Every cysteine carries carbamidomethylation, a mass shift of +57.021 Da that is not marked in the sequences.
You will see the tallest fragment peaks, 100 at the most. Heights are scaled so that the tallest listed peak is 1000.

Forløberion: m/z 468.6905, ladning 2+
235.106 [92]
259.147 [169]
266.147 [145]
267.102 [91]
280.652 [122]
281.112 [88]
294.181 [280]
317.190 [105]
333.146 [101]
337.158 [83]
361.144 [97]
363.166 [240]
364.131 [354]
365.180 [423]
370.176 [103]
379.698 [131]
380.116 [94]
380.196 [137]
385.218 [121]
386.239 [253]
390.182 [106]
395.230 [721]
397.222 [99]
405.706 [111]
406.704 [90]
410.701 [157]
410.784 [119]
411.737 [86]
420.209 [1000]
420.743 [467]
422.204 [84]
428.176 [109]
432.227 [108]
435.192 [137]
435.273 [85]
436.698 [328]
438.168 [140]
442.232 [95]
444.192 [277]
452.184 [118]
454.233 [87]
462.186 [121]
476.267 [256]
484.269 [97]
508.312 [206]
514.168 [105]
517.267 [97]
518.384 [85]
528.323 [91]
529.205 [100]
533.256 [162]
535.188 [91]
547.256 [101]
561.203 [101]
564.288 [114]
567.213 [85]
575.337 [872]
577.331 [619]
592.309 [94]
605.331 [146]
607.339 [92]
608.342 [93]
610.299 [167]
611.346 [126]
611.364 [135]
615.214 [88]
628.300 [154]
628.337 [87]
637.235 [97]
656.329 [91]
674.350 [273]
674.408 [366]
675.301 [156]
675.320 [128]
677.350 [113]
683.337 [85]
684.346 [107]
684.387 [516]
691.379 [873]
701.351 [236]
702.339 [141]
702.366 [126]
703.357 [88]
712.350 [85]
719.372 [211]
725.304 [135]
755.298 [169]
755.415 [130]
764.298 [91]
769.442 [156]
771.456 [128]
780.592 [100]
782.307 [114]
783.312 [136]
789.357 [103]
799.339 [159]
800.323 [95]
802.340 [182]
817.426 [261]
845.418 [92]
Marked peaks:
mz,ion
294.18,y2 +FK
395.23,y3 +T
508.31,y4 +L
675.32,y5 +S[+79.9663]
789.36,y6 +N
577.33,y5-H3PO4
691.38,y6-H3PO4
444.19,b4-H3PO4
436.70,prec-CH4SO 2+
Top hit: M[+15.9949]NS[+79.9663]LTFK, almost certain
Modified residues: oxidation on M1 and phosphorylation on S3 | Elemental formula: C37H62N9O15PS | Theoretical neutral mass: 935.3824 Da | Error: -17.0 ppm | Share of listed intensity explained: 20% | Bonds covered: 5 of 6 | Protein: Dedicator of cytokinesis protein 7 (DOCK7, Q96N67) | Location: 1381-1387 | Protein's organism: Homo sapiens | Neutral mass: 935.366 Da | Order not shown by the fragments: F6-K7

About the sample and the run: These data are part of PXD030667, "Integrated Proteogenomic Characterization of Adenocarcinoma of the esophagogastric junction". The sample derives from Homo sapiens. Proteolysis was carried out with trypsin. Acquired on autoflex.